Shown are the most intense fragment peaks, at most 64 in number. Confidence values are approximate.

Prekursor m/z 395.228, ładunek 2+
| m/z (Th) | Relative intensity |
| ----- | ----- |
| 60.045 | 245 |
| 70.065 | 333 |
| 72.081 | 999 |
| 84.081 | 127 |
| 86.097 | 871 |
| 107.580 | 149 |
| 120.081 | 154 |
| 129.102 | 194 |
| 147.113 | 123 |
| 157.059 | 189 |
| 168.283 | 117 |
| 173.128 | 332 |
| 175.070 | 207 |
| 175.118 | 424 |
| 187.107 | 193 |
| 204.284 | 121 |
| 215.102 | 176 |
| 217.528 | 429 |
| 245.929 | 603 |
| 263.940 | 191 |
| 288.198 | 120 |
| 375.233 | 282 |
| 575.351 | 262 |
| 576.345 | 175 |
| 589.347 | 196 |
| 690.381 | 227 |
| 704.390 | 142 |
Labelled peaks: {"y1 +R": 175.12, "y2 +I": 288.20, "y3 +S": 375.23, "y5 +TV": 575.35, "y6 +D": 690.38, "b2 +VD": 215.10, "a2": 187.11, "imm(S)": 60.05, "imm(V)": 72.08, "imm(L/I)": 86.10, "y5 M+1": 576.35}
Top hit: VDTVSIR
Est. probability: 0.99
Elemental formula: C33H60N10O12 | Share of listed intensity explained: 52% | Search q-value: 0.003 | Source protein: Peptide-N(4)-(N-acetyl-beta-glucosaminyl)asparagine amidase (Ngly1, Q9JI78) | Organism: Mus musculus | Neutral mass: 788.441 Da | Stretches of unproven order: T3-V4

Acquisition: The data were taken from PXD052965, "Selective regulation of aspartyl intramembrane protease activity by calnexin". The sample material stems from Mus musculus. Protease for the digest: trypsin. The instrument was Q Exactive HF.